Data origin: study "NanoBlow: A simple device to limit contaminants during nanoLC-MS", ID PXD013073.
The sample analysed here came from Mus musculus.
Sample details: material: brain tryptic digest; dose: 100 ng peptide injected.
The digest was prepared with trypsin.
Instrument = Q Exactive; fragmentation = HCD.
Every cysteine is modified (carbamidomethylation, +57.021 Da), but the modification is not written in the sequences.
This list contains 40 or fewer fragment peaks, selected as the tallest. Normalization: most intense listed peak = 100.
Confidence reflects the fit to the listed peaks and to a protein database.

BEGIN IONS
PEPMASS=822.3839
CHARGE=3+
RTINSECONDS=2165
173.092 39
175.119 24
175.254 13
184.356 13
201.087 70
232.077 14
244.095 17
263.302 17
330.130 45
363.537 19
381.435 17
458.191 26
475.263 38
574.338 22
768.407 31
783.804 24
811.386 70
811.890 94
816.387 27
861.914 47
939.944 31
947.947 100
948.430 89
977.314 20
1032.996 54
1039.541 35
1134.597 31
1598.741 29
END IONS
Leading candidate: AEEAGIGDTPNQEDQAAGHVTQAR (very likely)
Mods: none | Elemental formula: C99H157N33O41 | Theoretical neutral mass: 2464.1215 Da | Mass error: +3.4 ppm | Intensity explained: 67% | Bonds covered: 11 of 23 | Order taken from the database: A1-E2, G7-D8, P10-A17, G18-H19, T21-A23
Fragment ions: 173.092 -> a2, 175.119 -> y1, 201.087 -> b2, 244.095 -> int DQ, 330.130 -> b3, 458.191 -> b5, 475.263 -> y4, 574.338 -> y5, 768.407 -> y7, 811.386 -> y15 2+, 811.890 -> y15 2+ isotope, 816.387 -> precursor-H2O 3+, 861.914 -> y16 2+, 947.947 -> y18 2+, 1032.996 -> y20 2+